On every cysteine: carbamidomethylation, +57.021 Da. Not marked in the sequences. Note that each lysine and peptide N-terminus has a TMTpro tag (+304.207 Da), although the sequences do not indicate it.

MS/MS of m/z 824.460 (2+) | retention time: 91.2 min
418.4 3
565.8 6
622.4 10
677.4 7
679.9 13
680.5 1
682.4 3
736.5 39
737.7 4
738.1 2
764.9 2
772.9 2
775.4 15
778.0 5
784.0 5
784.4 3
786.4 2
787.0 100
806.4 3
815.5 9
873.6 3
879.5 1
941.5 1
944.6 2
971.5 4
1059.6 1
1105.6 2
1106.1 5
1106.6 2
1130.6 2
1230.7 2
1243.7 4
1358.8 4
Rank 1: ITSAPVADALDLTG
Probability correct: 0.99
Modified residues: only the fixed ones
Theoretical neutral mass: 1646.9052 Da
Explained intensity: 21%
Cleavages seen: 8 of 13
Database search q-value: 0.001
Protein match: O-methyltransferase (KY5_6672c, A0A291QIR9)
Position in protein: 163-176
Protein's organism: Streptomyces formicae
Neutral mass: 1646.905 Da
Specificity: one end was not made by the enzyme
Order not shown by the fragments: T2-A4, P5-V6, L12-G14
Fragment assignments: 775.4 = y8 | 971.5 = y10 | 1230.7 = y13 | 418.4 = b1 | 677.4 = b4 | 873.6 = b6 | 944.6 = b7 | 1059.6 = b8 | 1130.6 = b9 | 1243.7 = b10 | 1358.8 = b11 | 815.5 = precursor-H2O 2+

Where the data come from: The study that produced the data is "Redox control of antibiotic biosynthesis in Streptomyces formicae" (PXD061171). Species: Streptomyces formicae. enzyme=trypsin. Acquired on Orbitrap Eclipse with CID. Expect fragment mass errors of up to 0.5 m/z.